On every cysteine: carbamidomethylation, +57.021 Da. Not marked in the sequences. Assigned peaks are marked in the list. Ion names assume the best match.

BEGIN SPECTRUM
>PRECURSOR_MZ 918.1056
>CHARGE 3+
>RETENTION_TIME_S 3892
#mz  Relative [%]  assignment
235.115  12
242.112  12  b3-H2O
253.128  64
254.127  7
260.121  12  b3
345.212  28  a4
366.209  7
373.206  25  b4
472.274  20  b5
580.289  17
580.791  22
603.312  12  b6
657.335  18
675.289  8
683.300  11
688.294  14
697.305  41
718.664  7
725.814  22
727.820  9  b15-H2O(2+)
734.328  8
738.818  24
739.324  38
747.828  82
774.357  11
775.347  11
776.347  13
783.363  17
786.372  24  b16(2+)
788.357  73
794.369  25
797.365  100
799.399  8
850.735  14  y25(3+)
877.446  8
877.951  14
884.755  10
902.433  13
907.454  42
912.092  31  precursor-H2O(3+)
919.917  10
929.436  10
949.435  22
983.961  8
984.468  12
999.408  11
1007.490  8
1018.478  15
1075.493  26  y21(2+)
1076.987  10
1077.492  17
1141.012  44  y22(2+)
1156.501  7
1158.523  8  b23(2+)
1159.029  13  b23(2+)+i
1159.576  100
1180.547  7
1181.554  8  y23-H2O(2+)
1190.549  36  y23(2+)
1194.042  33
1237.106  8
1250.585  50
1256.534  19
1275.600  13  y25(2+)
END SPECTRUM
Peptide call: TTGIVMDSGDGVTHTVPIYEGNALPHA, probability 70%

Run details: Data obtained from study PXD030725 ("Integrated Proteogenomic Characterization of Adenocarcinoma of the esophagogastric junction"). Organism(s): Homo sapiens. Recorded for this sample: material: esophagogastric junction tissue. The protease here was trypsin. MS used: autoflex.